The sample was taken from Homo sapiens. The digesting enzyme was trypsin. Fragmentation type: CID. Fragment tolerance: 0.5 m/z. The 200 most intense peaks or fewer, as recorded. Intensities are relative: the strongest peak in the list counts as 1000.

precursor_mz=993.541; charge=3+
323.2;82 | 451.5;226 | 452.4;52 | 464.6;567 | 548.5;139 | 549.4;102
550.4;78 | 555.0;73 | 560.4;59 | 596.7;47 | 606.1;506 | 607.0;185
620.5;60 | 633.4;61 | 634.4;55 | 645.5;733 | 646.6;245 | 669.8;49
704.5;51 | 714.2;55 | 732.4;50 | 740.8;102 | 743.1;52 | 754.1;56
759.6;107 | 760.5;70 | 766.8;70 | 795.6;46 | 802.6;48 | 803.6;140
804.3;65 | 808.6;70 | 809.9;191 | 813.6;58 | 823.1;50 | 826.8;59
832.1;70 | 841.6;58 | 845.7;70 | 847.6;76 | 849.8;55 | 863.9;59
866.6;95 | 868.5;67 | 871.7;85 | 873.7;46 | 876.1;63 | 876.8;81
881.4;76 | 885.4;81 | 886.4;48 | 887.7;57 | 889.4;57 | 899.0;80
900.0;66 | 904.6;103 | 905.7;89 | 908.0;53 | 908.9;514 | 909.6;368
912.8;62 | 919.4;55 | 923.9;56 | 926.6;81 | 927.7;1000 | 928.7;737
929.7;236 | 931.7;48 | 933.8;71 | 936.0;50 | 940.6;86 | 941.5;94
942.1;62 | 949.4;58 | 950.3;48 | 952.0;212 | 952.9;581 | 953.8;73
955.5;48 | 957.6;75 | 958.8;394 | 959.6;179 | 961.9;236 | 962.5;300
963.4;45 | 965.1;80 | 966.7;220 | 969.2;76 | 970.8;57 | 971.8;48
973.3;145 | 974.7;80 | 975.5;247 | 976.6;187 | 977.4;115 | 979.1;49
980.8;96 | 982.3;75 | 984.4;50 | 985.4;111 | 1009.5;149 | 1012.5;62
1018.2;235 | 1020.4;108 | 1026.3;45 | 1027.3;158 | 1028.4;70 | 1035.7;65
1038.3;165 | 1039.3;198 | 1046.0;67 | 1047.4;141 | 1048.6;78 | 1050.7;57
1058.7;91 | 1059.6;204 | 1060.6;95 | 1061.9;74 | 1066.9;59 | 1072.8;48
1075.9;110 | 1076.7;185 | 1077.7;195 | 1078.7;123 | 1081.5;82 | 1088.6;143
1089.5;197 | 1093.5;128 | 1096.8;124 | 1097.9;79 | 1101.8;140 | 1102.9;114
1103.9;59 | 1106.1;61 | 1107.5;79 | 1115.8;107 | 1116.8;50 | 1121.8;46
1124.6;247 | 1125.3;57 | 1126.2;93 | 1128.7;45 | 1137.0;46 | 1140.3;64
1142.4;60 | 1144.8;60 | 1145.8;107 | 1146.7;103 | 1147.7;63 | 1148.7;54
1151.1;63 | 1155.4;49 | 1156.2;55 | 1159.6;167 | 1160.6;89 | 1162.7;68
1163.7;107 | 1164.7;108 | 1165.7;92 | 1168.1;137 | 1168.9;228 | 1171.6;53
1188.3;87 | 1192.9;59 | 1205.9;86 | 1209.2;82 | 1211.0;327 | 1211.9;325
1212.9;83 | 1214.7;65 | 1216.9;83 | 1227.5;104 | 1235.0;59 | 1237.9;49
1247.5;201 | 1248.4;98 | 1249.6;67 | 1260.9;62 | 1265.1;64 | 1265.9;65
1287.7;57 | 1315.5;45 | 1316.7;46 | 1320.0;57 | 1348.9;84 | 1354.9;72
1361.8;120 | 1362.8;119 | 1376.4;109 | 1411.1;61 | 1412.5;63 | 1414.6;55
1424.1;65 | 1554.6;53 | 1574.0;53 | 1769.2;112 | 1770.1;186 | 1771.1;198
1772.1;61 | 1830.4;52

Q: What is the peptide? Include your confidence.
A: YDIPATAATATSPTPNPVPSVPANPPK(+304.21) [high, 99%]

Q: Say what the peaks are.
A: 451.5 -> y1 | 548.5 -> y2 | 645.5 -> y3 | 759.6 -> y4 | 927.7 -> y6 | 464.6 -> y6++ | 606.1 -> y9++ | 809.9 -> y13++ | 908.9 -> y15++ | 1038.3 -> y18++ | 1088.6 -> y19++ | 560.4 -> b5 | 732.4 -> b7 | 904.6 -> b9 | 975.5 -> b10 | 1076.7 -> b11 | 1163.7 -> b12 | 1361.8 -> b14 | 909.6 -> y6-H2O | 1096.8 -> y8-NH3 | 957.6 -> b10-H2O | 1101.8 -> b23-H2O++ | 452.4 -> y1 M+1 | 646.6 -> y3 M+1 | 928.7 -> y6 M+1 | 976.6 -> b10 M+1 | 1097.9 -> y8-NH3 M+1 | 1362.8 -> b14 M+1

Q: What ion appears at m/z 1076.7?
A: m/z 1076.7 is assigned as b11, that is, the first 11 residues (YDIPATAATAT), charge 1+.

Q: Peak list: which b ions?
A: b5, b7, b9, b10, b11, b12 and b14.

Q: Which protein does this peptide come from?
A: Host cell factor 1 (HCFC1, P51610), residues 400 to 426.